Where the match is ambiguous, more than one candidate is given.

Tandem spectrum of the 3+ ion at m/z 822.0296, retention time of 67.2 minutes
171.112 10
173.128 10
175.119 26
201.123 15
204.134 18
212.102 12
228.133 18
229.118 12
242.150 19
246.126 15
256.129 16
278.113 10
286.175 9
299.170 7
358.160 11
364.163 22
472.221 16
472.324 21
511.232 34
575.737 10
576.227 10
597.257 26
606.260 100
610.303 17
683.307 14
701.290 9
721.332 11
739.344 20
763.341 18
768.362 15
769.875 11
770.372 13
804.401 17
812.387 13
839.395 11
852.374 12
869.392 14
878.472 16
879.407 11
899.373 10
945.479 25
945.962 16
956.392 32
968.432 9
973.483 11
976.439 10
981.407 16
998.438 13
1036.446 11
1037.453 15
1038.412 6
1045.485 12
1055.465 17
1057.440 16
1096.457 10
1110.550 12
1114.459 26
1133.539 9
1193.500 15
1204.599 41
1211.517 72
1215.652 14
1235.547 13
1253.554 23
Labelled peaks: 201.123 is internal-EV-CO; 204.134 is y2; 212.102 is internal-PN; 229.118 is internal-EV; 256.129 is internal-GPT; 278.113 is b3; 364.163 is y3; 472.221 is b5; 511.232 is y4; 597.257 is y11-H2O++; 606.260 is y11++; 610.303 is y5; 683.307 is b7; 721.332 is y6-H2O; 739.344 is y6; 852.374 is b8-NH3; 869.392 is b8; 899.373 is y7; 956.392 is y8; 981.407 is b9-NH3; 998.438 is b9; 1036.446 is y19-H2O++; 1037.453 is b10-H2O; 1038.412 is b10-NH3; 1055.465 is b10; 1057.440 is y9; 1096.457 is y10-H2O; 1114.459 is y10; 1193.500 is y11-H2O; 1211.517 is y11; 1235.547 is b12-H2O; 1253.554 is b12
First choice: YGGPPPNWEGPTPGTGC(+57.02)EVFC(+57.02)GK
Certainty: confident, 99%
Also possible: none close
PTMs: carbamidomethylation on C17 and carbamidomethylation on C21
Chemical formula: C109H154N28O34S2
Theoretical neutral mass: 2463.0624 Da
Mass error: +1.9 ppm
Matched intensity: 59%
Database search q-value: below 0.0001
Measured neutral mass: 2463.067 Da
Order not fixed by the main ion series: Y1-G3, P6-N7, P11-T12, G22-K23

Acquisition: The sample is from Nasonia vitripennis. The enzyme used for digestion was trypsin. Source instrument: Q Exactive HF.